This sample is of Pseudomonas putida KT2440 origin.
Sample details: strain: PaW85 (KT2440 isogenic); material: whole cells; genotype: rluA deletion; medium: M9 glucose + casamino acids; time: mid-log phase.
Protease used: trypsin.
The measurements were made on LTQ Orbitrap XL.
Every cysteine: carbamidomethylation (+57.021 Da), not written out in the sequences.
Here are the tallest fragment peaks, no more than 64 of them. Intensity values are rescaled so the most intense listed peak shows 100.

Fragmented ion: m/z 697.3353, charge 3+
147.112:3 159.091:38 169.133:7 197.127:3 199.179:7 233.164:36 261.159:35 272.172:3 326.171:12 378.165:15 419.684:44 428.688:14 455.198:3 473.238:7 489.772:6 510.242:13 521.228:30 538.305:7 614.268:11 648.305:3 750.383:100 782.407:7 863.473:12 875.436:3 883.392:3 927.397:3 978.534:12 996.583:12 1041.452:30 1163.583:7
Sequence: RTHDMNTANWIPDLFMK
Assignment confidence: almost certain, 99%
Modifications: none | Error: -1.6 ppm | Share of listed intensity explained: 86% | Bonds covered: 9 of 16 | Protein match: Ribonucleoside-diphosphate reductase (nrdA, Q88NM8) | Location: 477-493 | Organism: Pseudomonas putida | Order not fixed by the main ion series: R1-D4, M5-N6, P12-D13, L14-M16
Annotated peaks:
147.112 → y1
159.091 → immonium W
233.164 → internal LF-CO
261.159 → internal LF
326.171 → internal IPD
378.165 → b6^2+
419.684 → b7-H2O^2+
428.688 → b7^2+
455.198 → b8-H2O^2+
473.238 → internal PDLF
510.242 → b4
521.228 → b9^2+
538.305 → y4
614.268 → b10^2+
750.383 → y6
863.473 → y7
927.397 → b8
1041.452 → b9
1163.583 → y9